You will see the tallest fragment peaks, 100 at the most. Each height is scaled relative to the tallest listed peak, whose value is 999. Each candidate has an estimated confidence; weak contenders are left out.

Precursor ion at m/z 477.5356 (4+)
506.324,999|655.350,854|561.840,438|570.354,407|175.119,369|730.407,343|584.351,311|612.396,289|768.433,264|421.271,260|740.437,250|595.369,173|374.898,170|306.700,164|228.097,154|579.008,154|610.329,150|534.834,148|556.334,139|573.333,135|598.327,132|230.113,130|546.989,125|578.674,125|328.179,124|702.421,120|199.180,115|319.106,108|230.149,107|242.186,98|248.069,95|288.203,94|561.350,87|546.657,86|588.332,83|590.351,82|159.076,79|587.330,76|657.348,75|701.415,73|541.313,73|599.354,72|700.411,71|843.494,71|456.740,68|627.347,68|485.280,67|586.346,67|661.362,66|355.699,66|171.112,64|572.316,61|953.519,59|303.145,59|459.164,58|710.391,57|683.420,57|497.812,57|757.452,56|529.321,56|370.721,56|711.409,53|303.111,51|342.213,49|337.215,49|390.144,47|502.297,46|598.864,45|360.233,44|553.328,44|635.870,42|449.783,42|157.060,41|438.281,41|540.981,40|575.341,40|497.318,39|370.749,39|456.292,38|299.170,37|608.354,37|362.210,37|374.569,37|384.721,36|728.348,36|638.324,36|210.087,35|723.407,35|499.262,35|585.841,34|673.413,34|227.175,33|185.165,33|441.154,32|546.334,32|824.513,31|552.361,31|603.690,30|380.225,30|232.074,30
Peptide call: (cam)-VLRDNIQGITKPAIRR
ID confidence: leaning
Other possibilities: VLRD(cam)NIQGITKPAIRR (doubtful)
Interpreted peaks, assuming the first: {"int(GI)": 171.11, "y1": 175.12, "int(TK)": 230.15, "a2": 242.19, "int(IQG)": 299.17, "y5^2": 306.70, "b5^2": 328.18, "y6^2": 370.75, "b6^2": 384.72, "y7^2": 421.27, "int(PAIR)": 438.28, "y9-H2O^2": 497.32, "y9-NH3^2": 497.81, "int(LRDN)": 499.26, "y9^2": 506.32, "b4": 541.31, "y14^3": 546.66, "y14^3 13C": 546.99, "y10-H2O^2": 561.35, "y10-NH3^2": 561.84, "y10^2": 570.35, "y15^3": 584.35, "y5-NH3": 595.37, "y5": 612.40, "b5-NH3": 638.32, "b5": 655.35, "b13-H2O^2": 723.41, "a6": 740.44, "b6": 768.43, "y7-NH3": 824.51, "b8": 953.52}

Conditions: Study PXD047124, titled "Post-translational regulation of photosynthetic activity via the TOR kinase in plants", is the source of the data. The sample was sourced from Nicotiana benthamiana. Peptides were produced with trypsin as the protease. Data were collected with HCD fragmentation on Q Exactive.